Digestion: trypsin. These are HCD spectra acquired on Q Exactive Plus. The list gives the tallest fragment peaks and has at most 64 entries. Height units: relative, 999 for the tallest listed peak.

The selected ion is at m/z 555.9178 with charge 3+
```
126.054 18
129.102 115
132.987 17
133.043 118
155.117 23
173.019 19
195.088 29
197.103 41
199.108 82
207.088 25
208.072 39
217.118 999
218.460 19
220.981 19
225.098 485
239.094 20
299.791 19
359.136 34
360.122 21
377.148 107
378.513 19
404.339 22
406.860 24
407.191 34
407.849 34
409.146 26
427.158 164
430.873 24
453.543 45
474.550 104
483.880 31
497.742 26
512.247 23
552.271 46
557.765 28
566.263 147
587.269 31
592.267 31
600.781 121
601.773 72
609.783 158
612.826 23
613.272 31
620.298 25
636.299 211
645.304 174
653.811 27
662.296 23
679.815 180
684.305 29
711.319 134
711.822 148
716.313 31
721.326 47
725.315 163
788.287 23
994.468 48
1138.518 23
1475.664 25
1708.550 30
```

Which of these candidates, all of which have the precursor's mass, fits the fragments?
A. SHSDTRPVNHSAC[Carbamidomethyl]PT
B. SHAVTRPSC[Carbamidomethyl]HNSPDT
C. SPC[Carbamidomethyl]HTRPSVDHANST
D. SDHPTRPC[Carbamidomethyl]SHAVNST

A fits best.

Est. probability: 0.99
Ions assigned: y2+ 217.118, y3+ 377.148, y11++ 620.298, y13++ 721.326, b2+ 225.098, b4+ 427.158, b6+ 684.305, b9+ 994.468, b9++ 497.742, b10++ 566.263, b11++ 609.783, b12++ 645.304, b13++ 725.315, y2-H2O+ 199.108, y3-H2O+ 359.136, b2-H2O+ 207.088, b4-H2O+ 409.146, b11-H2O++ 600.781, b12-H2O++ 636.299, b13-H2O++ 716.313, a2+ 197.103, immonium C(cam) 133.043